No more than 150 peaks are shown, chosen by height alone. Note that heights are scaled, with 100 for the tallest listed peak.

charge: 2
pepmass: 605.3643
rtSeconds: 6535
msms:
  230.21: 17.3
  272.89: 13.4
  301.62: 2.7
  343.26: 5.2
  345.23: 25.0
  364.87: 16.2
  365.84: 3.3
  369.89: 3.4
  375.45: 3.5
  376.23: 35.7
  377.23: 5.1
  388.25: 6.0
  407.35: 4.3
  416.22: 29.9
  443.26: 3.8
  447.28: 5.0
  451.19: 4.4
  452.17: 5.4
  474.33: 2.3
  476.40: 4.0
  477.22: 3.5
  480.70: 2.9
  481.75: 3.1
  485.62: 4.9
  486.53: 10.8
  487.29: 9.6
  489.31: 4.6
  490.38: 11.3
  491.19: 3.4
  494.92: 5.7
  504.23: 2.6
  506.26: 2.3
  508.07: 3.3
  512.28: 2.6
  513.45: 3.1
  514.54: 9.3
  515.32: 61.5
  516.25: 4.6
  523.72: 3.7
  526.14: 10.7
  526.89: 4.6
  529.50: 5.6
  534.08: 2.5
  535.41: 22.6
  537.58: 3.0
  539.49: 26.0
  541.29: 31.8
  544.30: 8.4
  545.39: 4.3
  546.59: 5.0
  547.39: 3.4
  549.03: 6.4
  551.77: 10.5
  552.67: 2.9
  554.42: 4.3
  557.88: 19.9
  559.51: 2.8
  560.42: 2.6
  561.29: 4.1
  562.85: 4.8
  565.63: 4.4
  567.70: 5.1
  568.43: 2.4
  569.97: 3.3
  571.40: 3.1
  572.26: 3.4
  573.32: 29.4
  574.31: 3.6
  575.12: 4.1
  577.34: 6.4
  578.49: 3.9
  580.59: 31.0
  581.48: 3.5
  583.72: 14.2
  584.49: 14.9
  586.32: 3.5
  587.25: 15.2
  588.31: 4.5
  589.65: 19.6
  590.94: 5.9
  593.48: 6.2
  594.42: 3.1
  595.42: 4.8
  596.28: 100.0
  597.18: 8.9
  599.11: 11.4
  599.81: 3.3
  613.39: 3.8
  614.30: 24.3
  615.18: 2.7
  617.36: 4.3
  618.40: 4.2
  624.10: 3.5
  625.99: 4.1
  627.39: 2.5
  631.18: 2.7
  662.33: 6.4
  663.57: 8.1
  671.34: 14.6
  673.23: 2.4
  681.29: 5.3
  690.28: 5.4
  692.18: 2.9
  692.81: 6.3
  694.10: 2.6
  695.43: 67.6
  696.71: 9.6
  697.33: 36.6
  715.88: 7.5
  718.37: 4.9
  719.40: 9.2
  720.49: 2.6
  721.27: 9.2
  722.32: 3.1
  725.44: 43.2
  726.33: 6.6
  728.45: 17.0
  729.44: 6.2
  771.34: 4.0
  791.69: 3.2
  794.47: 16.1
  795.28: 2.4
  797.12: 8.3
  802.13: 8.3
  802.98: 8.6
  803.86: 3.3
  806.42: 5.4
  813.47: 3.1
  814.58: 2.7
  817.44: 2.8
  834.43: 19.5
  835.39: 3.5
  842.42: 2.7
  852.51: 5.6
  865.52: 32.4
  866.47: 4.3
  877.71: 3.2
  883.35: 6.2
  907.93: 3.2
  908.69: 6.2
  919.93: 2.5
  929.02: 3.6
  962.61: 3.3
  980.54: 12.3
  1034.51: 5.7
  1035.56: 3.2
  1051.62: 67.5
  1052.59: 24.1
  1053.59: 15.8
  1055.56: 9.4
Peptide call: [TMT6plex]-DAVVGYK[TMT6plex]
Match confidence: 0.99
Also possible: none close
Chemical formula: C50[13C]8H94N10[15N]2O15 | Calculated mass: 1208.7171 Da | Precursor mass error: -2.5 ppm | Share of listed intensity explained: 24% | Bonds covered: 6 of 6 | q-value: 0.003 | Source protein: Estradiol 17-beta-dehydrogenase 11 (Hsd17b11, Q6AYS8) | Taxon: Rattus norvegicus | Observed mass: 1208.714 Da | Peptide ends: one end was not made by the enzyme | Residues whose order the peaks leave open: none
What each peak is:
376.23	y1
695.43	y4
794.47	y5
865.52	y6
345.23	b1
416.22	b2
515.32	b3
614.30	b4
671.34	b5
834.43	b6
388.25	a2
377.23	y1 13C
516.25	b3 13C
615.18	b4 13C
795.28	y5 13C
835.39	b6 13C
866.47	y6 13C

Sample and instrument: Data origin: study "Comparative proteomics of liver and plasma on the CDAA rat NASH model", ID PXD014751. Organism of origin: Rattus norvegicus. Sample conditions: strain: Han Wistar (RjHan:WI); time: 12 weeks on diet; diet: CDAA and CSAA animals mixed in one TMT plex. Peptides were produced with trypsin as the protease. Spectra from Orbitrap Fusion Lumos, fragmentation method CID. MS2 resolution: low (0.5 m/z tolerance).